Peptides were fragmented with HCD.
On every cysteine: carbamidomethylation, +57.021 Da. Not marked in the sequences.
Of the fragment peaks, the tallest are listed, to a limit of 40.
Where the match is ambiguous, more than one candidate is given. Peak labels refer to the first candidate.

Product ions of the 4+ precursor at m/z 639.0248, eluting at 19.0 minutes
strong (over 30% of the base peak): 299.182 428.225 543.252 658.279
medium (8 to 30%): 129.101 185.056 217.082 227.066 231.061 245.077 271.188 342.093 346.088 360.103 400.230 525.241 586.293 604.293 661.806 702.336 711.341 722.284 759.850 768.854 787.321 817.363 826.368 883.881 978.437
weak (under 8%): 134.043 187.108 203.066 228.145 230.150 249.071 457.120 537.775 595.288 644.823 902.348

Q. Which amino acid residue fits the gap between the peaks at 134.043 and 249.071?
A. The residue mass of aspartate (D) is 115.027, which matches the gap of 115.028.

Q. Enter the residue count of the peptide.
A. It contains 22 residues.

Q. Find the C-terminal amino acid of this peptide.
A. D, aspartate.

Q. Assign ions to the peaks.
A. 134.043: y1, 217.082: DT internal, 227.066: ED-H2O internal, 228.145: b2, 230.150: TK internal, 231.061: y2-H2O, 245.077: ED internal, 249.071: y2, 271.188: a3, 299.182: b3, 346.088: DDD internal, 360.103: y3-H2O, 400.230: a4, 428.225: b4, 525.241: b5-H2O, 543.252: b5, 595.288: y10-H2O++, 604.293: y10++, 658.279: b6, 661.806: y11++, 702.336: y12-H2O++, 711.341: y12++, 722.284: y6, 759.850: y13-H2O++, 768.854: y13++, 787.321: b7, 817.363: y14-H2O++, 826.368: y14++, 883.881: y15++, 902.348: b8, 978.437: y8

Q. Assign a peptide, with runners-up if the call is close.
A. RAAEDDEDDDVDTKKQKTDEDD
Confidence in the match: high, 99%
Alternatives: none